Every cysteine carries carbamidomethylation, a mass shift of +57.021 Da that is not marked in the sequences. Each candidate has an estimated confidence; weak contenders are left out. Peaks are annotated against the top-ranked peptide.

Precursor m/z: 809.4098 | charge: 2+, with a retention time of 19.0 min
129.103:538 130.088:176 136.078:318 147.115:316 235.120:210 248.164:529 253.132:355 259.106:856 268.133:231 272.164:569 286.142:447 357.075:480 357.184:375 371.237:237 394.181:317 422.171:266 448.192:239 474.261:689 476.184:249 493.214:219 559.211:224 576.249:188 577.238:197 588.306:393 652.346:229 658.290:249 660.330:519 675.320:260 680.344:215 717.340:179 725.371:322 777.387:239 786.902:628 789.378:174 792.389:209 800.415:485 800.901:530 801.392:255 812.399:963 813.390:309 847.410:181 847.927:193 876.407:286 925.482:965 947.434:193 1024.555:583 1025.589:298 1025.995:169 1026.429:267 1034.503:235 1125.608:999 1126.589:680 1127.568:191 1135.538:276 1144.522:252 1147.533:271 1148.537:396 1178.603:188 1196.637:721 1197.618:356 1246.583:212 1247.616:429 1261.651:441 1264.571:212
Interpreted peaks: 147.115 [y1+], 248.164 [y2+], 474.261 [y4+], 588.306 [y5+], 725.371 [y6+], 812.399 [y7+], 925.482 [y8+], 1024.555 [y9+], 1125.608 [y10+], 1196.637 [y11+], 680.344 [y12++], 259.106 [b3+], 422.171 [b4+], 493.214 [b5+], 129.103 [y1-H2O+], 130.088 [y1-NH3+], 476.184 [b5-NH3+], 576.249 [b6-H2O+], 577.238 [b6-NH3+], 675.320 [b7-H2O+], 789.378 [b8-NH3+], 876.407 [b9-NH3+], 800.415 [p-H2O++], 800.901 [p-NH3++], 272.164 [internal ATV], 136.078 [imm Y]
Hits:
- SGNYATVISHNPETK - 99%
Mods: none
Elemental formula: C69H108N20O25
Calculated monoisotopic mass: 1616.7794 Da
Error: +15.8 ppm
Share of listed intensity explained: 51%
Measured neutral mass: 1616.805 Da
Peptide ends: one end was not made by the enzyme
Residues whose order the peaks leave open: S1-N3, P12-E13

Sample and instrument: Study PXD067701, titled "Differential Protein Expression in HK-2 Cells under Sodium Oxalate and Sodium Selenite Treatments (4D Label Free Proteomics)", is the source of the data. The sample was obtained from Homo sapiens. Experimental condition: strain: HK-2; material: cells; treatment: sodium oxalate. Peptides were generated by digestion with trypsin. Acquisition details: instrument Q Exactive, fragmentation HCD.